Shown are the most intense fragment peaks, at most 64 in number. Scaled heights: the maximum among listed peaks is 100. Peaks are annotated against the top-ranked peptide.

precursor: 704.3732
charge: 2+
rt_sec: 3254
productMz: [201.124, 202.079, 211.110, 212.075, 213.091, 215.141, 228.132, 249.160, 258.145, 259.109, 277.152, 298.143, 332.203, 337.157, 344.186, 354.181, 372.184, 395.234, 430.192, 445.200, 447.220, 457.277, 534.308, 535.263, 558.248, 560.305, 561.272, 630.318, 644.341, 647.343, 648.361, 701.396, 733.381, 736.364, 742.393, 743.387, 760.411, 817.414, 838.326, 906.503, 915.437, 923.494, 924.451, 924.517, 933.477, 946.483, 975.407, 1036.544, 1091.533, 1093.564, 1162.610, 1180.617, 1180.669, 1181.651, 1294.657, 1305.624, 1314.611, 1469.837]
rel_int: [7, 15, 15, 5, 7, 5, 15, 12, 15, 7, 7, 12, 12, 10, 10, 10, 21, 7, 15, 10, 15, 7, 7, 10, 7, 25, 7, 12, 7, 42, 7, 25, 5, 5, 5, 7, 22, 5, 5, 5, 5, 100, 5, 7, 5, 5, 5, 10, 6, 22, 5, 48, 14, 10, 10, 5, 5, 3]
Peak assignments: 447.220 y4+, 560.305 y5+ +I, 647.343 y6+ +S, 760.411 y7+ +L, 923.494 y8+ +Y, 1180.617 y11+ +SGI, 1294.657 y12+ +N, 228.132 b2+ +IN, 372.184 b4+ +SG, 201.124 y2-NH3+, 430.192 y4-NH3+, 743.387 y7-NH3+, 1162.610 y11-H2O+, 211.110 b2-NH3+, 298.143 b3-NH3+, 354.181 b4-H2O+, 630.318 b6-H2O+, 249.160 int(IY-CO), 258.145 int(SGI), 277.152 int(IY)
Proposed peptide: INSGIYLSIDNAK, firm, 99%
Mods: none
Molecular formula: C62H102N16O21
Precursor mass error: -6.2 ppm
Intensity explained: 58%
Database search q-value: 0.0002
Residues the ladder does not order: S3-G4, D10-K13

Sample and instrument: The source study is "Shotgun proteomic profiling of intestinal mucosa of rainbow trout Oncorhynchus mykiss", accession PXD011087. The sample was prepared from Oncorhynchus mykiss. The sample: material: posterior intestinal mucosa; treatment: Yersinia ruckeri biotype 1 (CSF007-82) bath exposure; time: 3 days post exposure; extract: FASP tryptic digest. Digestion protease: trypsin. Acquired on TripleTOF 5600.